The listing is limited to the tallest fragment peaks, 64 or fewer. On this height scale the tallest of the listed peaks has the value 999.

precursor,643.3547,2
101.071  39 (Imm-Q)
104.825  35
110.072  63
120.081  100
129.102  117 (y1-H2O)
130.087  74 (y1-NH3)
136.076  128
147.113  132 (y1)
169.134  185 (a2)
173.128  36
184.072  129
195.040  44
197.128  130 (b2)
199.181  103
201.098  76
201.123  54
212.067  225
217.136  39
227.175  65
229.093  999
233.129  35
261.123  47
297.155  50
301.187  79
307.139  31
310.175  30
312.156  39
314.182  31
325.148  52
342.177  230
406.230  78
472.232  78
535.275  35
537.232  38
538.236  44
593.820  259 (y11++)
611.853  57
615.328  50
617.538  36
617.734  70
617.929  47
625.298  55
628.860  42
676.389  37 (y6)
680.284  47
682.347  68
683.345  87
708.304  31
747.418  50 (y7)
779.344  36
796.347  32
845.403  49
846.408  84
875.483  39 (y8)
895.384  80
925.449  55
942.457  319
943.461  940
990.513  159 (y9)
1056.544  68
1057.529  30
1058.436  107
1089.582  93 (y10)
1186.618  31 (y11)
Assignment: VPVDQASESLLK (secure, 99%)
Modifications: none; Calculated mass: 1284.6925 Da; Error: +1.8 ppm; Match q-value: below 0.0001; Source protein: Guanine nucleotide-binding protein-like 3-like protein (Gnl3l, Q6PGG6); Residues: 209-220; Taxon: Mus musculus; Residues the ladder does not order: S7-L11
Further peaks fit a co-eluting peptide: NNIPYFETSAK, charge 2, m/z 642.32; its peaks: b2 229.093, b3 342.177, y4 406.230, y5 535.275, y7 845.403, y8 942.457

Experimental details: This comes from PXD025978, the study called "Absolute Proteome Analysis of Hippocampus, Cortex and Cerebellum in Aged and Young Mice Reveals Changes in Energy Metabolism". Origin (species): Mus musculus. Digestion of the proteins employed trypsin. Measured on Q Exactive HF (HCD).